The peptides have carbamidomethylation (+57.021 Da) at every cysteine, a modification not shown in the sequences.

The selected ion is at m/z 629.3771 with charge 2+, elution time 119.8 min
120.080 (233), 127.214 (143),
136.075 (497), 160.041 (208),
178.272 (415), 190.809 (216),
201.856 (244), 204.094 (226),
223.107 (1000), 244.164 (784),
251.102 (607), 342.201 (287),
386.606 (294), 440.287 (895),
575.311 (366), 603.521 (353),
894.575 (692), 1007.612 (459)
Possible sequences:
#1 SYLDILLPVPK	strong
Formula: C61H100N12O16; Calculated mass: 1256.7380 Da; Matched intensity: 60%; Cleavages seen: 4 of 10; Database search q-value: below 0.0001; Measured neutral mass: 1256.740 Da; Stretches of unproven order: S1-Y2, D4-L7, P8-V9, P10-K11
Fragment ions:
- Y immonium, 136.08
- a2+, 223.11
- y2+, 244.16
- b2+, 251.10
- int LDI, 342.20
- y4+, 440.29
- y8+, 894.58

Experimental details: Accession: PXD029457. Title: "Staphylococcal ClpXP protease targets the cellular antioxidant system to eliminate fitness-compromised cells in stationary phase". This one is from Staphylococcus aureus. Peptides were produced with trypsin as the protease. Acquisition was done on Orbitrap Fusion Lumos.